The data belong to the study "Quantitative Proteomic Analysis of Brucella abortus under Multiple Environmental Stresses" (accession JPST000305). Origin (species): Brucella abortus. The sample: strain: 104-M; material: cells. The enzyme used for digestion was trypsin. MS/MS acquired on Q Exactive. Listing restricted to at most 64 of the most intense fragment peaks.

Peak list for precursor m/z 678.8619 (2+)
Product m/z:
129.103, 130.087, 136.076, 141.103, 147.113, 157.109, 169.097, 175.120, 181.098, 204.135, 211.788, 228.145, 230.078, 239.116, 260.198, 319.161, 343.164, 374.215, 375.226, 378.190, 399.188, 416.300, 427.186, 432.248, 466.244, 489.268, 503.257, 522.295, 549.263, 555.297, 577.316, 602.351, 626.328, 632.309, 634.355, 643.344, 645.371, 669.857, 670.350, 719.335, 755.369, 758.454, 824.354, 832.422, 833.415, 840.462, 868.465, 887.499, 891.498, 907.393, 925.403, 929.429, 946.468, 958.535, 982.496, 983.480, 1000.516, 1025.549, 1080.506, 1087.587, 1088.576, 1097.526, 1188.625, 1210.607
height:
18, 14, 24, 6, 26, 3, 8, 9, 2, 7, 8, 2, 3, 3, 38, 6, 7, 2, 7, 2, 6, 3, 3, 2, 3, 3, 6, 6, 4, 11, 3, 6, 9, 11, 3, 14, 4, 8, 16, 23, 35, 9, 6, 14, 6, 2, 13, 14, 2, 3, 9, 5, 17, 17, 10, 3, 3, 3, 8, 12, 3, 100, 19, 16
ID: RAPTEAELNDLK, probability 99%
Mods: none
Calculated mass: 1355.7045 Da
Mass error: +3.5 ppm
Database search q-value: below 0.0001
From protein: Bifunctional purine biosynthesis protein PurH (purH, Q57B71)
Residues: 409-420
Species: Brucella abortus
Observed mass: 1355.709 Da
Annotation: 147.113: y_1, 260.198: y_2, 375.226: y_3, 489.268: y_4, 602.351: y_5, 466.244: y_8++, 228.145: b_2, 555.297: b_5, 626.328: b_6, 755.369: b_7, 378.190: b_7++, 868.465: b_8, 982.496: b_9, 1097.526: b_10, 549.263: b_10++, 1210.607: b_11, 129.103: y_1-H2O, 130.087: y_1-NH3, 1080.506: b_10-NH3, 840.462: a_8, 669.857: parent-H2O++, 670.350: parent-NH3++, 141.103: int. AP-CO, 169.097: int. AP, 230.078: int. ND, 343.164: int. LND, 399.188: int. APTE
Further peaks fit a co-eluting peptide: HTLNEDNTYNLSEEQAR, charge 3, m/z 678.65; its peaks: 175.120: y_1, 239.116: b_2, 374.215: y_3, 503.257: y_4, 719.335: y_6, 824.354: b_7, 832.422: y_7, 925.403: b_8, 946.468: y_8